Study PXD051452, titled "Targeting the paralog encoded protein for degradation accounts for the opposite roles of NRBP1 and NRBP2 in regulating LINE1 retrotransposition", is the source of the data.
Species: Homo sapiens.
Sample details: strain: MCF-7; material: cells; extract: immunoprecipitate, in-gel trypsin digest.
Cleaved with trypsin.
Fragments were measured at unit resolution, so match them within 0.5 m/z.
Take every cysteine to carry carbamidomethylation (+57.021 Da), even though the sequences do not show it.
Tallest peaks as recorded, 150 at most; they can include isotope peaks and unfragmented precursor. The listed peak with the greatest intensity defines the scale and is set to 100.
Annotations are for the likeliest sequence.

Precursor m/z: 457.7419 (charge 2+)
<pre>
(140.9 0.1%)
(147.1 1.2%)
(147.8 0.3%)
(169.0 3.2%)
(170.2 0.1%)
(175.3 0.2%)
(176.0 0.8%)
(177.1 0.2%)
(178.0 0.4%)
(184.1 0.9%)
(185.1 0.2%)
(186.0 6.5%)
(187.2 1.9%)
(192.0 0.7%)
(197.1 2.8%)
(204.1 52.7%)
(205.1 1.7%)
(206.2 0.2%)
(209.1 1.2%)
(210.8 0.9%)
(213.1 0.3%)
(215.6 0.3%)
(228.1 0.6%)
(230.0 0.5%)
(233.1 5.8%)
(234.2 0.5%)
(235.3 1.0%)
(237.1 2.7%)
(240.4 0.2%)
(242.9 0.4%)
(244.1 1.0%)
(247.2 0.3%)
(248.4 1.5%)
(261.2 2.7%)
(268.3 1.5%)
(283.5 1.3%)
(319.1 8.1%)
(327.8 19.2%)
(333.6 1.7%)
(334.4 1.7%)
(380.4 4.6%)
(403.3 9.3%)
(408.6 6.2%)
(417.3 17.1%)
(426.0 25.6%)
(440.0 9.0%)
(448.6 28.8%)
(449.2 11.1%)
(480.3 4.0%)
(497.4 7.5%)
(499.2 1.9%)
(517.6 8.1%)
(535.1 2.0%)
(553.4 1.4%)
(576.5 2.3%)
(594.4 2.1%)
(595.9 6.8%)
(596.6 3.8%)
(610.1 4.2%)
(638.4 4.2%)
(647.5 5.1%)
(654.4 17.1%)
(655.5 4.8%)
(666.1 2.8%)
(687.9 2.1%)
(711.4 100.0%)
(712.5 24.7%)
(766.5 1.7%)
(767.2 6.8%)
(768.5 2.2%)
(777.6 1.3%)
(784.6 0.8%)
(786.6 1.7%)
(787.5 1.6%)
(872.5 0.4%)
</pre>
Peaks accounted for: 204.1 (y2), 319.1 (y3), 654.4 (y6), 327.8 (y6++), 261.2 (b2), 497.4 (b4), 711.4 (b6), 768.5 (b7), 186.0 (y2-H2O), 233.1 (a2), 448.6 (precursor-H2O++), 655.5 (y6 isotope), 712.5 (b6 isotope)
Possible sequences:
  M(+15.99)LHVVDGK (confidence 0.99)
Mods: oxidation on M1; Chemical formula: C39H67N11O12S; Calculated monoisotopic mass: 913.4691 Da; Error: +0.1 ppm; Intensity explained: 61%; Cleavages seen: 5 of 7; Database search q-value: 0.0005; Source protein: Ubiquitin carboxyl-terminal hydrolase 32 (USP32, Q8NFA0); Position in protein: 119-126; Species: Homo sapiens; Neutral mass: 913.469 Da